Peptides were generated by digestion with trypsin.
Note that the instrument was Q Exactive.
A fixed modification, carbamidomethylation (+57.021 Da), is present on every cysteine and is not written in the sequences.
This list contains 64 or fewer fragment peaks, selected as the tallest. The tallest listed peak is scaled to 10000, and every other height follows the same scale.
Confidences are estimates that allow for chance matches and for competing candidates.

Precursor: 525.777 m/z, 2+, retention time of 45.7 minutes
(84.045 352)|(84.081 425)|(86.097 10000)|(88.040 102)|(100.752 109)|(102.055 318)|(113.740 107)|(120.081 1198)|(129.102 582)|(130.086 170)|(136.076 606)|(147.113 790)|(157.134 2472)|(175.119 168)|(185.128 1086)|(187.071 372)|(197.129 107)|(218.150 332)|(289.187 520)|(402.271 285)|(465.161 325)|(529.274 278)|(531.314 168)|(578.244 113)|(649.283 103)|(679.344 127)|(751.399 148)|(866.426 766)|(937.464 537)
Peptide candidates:
- IADGYELAAK, 99%
Modifications: none
Bond coverage: 8 of 9
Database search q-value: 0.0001
Measured neutral mass: 1049.539 Da
Residues whose order the peaks leave open: G4-Y5
What each peak is:
(84.045 352) = E-H2O immonium|(84.081 425) = K-NH3 immonium|(86.097 10000) = L/I immonium|(88.040 102) = D immonium|(100.752 109) = unassigned|(102.055 318) = E immonium|(113.740 107) = unassigned|(120.081 1198) = unassigned|(129.102 582) = y1-H2O|(130.086 170) = y1-NH3|(136.076 606) = Y immonium|(147.113 790) = y1|(157.134 2472) = a2|(175.119 168) = unassigned|(185.128 1086) = b2|(187.071 372) = int AD|(197.129 107) = unassigned|(218.150 332) = y2|(289.187 520) = y3|(402.271 285) = y4|(465.161 325) = int DGYE|(529.274 278) = unassigned|(531.314 168) = y5|(578.244 113) = unassigned|(649.283 103) = b6|(679.344 127) = unassigned|(751.399 148) = y7|(866.426 766) = y8|(937.464 537) = y9